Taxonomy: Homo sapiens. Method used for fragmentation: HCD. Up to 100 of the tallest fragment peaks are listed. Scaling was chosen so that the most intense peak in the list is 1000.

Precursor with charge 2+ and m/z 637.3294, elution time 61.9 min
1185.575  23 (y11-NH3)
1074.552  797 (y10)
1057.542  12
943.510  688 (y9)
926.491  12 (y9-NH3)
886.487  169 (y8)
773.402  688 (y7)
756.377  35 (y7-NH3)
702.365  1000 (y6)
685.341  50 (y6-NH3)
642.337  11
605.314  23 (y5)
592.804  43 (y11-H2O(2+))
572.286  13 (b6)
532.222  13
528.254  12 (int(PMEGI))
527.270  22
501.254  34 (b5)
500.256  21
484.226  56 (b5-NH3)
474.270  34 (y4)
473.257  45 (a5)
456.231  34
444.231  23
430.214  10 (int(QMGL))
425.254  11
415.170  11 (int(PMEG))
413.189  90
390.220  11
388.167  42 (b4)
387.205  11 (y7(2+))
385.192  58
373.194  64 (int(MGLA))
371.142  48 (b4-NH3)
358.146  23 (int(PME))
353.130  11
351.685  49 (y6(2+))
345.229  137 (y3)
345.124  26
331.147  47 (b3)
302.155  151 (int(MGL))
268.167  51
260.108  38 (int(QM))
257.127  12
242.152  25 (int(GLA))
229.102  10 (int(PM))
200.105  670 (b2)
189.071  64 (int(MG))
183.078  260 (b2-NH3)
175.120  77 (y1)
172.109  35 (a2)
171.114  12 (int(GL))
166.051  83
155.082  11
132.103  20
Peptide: AQMGLAPMEGIR (near certain, 99%)
Monoisotopic mass: 1272.6319 Da | Precursor mass error: +9.7 ppm | Share of listed intensity explained: 91% | Backbone bonds with an ion: 9 of 11 | From protein: Agouti-related protein (AGRP, O00253) | Location: 21-32 | Protein's organism: Homo sapiens | Order not shown by the fragments: A1-Q2, G10-I11